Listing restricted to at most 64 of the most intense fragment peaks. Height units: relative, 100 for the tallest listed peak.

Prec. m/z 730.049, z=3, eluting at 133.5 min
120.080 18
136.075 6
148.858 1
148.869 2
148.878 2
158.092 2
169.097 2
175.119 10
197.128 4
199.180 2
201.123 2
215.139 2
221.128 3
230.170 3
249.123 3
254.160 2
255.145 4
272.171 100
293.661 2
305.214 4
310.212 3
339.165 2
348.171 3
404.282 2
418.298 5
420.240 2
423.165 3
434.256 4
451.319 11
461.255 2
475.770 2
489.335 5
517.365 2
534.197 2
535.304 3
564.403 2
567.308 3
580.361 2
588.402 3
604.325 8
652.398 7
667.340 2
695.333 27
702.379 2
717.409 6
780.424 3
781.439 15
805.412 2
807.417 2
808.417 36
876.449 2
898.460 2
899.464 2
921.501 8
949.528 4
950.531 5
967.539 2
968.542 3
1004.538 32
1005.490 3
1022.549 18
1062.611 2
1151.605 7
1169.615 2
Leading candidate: [TMTpro]-ETC[Carbamidomethyl]LITFLLAGIEC[Trioxidation]PR
Estimated confidence: probable
PTMs: a TMTpro tag on the N-terminus, carbamidomethylation on C3 and trioxidation on C14
Formula: C89[13C]7H159N21[15N]2O30S2
Calculated mass: 2187.1240 Da
Protein's organism: Mus musculus
Observed mass: 2187.125 Da
Order not shown by the fragments: L8-E13
Assigned peaks:
m/z 272.171: y2
m/z 808.417: b4
m/z 1004.538: b6-H2O
m/z 695.333: b3
m/z 1022.549: b6
m/z 120.080: Imm-F
m/z 175.119: y1
m/z 921.501: b5
m/z 1151.605: b7-H2O
m/z 197.128: int IT-H2O
m/z 305.214: intact tag
m/z 434.256: b1
m/z 255.145: y2-NH3
m/z 780.424: a4
m/z 535.304: b2
m/z 423.165: y3
m/z 221.128: int TF-CO
m/z 249.123: int TF
m/z 254.160: y2-H2O
m/z 215.139: int IT
m/z 1169.615: b7
m/z 158.092: y1-NH3
m/z 534.197: y4-H2O
m/z 667.340: a3

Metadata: Sample: Mus musculus. Experimental condition: material: chondrocytes; extract: total protein (unenriched); fraction: 02. Enzyme used for proteolysis: trypsin. Run on Orbitrap Fusion Lumos.